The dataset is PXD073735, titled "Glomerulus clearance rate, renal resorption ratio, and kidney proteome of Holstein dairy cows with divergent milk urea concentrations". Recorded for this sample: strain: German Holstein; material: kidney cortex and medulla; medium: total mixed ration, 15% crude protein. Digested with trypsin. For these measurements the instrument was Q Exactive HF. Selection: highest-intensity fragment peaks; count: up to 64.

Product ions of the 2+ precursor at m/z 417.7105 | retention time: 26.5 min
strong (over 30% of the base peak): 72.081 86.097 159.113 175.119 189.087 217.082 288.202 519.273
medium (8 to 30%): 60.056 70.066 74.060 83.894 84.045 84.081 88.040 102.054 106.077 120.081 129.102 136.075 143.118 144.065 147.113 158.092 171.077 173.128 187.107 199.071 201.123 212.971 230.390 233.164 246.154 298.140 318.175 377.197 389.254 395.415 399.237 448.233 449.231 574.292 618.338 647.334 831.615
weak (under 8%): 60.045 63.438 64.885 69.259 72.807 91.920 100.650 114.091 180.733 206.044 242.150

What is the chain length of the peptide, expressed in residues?
The peptide is 8 residues long.

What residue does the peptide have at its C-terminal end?
Arginine [R].

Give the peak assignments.
175.119 -> y1 +R | 246.154 -> y2 +A | 377.197 -> y3 +M | 448.233 -> y4 +A | 519.273 -> y5 +A | 618.338 -> y6 +V | 217.082 -> b2 +DT | 158.092 -> y1-NH3 | 199.071 -> b2-H2O | 298.140 -> b3-H2O | 88.040 -> a1 | 189.087 -> a2 | 242.150 -> internal VAA | 72.081 -> imm V | 74.060 -> imm T

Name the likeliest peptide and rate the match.
#1 DTVAAMAR (very high)

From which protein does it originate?
Protein SCO2 homolog, mitochondrial (SCO2, A6H784), residues 172 to 179.